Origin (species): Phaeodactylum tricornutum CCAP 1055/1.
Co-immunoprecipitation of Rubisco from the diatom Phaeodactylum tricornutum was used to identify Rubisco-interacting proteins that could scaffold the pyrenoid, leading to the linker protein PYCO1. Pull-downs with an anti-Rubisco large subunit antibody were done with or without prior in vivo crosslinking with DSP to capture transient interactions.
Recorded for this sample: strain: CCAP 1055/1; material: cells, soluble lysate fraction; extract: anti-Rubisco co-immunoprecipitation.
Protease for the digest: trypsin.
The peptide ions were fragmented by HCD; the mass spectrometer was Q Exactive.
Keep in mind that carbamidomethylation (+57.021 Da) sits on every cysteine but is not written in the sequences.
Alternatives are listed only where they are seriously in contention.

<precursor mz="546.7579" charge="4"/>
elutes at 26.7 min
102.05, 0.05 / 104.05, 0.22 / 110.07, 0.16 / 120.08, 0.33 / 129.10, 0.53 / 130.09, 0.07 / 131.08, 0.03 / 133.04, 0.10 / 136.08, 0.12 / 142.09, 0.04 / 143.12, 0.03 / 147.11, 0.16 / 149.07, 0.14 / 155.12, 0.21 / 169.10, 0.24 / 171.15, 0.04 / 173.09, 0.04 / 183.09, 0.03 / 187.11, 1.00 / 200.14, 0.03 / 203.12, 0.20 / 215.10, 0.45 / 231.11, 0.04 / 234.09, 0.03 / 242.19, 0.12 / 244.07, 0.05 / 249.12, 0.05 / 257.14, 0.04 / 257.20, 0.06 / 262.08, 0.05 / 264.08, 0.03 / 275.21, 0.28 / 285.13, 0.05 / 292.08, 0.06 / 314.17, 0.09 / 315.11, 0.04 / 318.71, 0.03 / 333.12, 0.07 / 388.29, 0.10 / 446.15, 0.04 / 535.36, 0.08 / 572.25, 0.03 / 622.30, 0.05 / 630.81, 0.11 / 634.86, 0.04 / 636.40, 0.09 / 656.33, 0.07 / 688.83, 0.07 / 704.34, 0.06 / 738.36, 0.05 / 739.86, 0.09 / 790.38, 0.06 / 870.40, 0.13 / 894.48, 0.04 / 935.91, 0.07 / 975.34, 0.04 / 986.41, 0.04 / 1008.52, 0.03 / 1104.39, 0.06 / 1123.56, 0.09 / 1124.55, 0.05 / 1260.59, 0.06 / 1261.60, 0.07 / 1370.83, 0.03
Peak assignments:
| m/z | ion |
|---|---|
| 147.11 | y1 +K |
| 275.21 | y2 +K |
| 388.29 | y3 +L |
| 535.36 | y4 +F |
| 636.40 | y5 +T |
| 318.71 | y5^2+ |
| 894.48 | y7 +EE |
| 1123.56 | y9 +DN |
| 630.81 | y10^2+ +H |
| 704.34 | y11^2+ +F |
| 739.86 | y12^2+ +A |
| 790.38 | y13^2+ +T |
| 870.40 | y14^2+ +C |
| 215.10 | b2 +VD |
| 314.17 | b3 +V |
| 129.10 | y1-H2O |
| 130.09 | y1-NH3 |
| 257.20 | y2-H2O |
| 622.30 | y10-NH3^2+ |
| 187.11 | a2 |
| 173.09 | internal-TA |
| 203.12 | internal-VM-CO |
| 231.11 | internal-VM |
| 234.09 | internal-CT-CO |
| 242.19 | internal-LK |
| 244.07 | internal-CT-H2O |
| 249.12 | internal-TF |
| 257.14 | internal-FH-CO |
| 262.08 | internal-CT |
| 264.08 | internal-MC-CO |
| 285.13 | internal-FH |
| 292.08 | internal-MC |
| 315.11 | internal-CTA-H2O |
| 333.12 | internal-CTA |
| 102.05 | imm. E |
| 104.05 | imm. M |
| 110.07 | imm. H |
| 120.08 | imm. F |
| 133.04 | imm. C(cam) |
Rank 1: VDVMCTAFHDNEETFLKK [secure]
PTMs: only the fixed ones
Theoretical neutral mass: 2183.0027 Da
Precursor error: -0.1 ppm
Share of listed intensity explained: 76%
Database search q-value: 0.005
Species: Homo sapiens
Precursor neutral mass: 2183.002 Da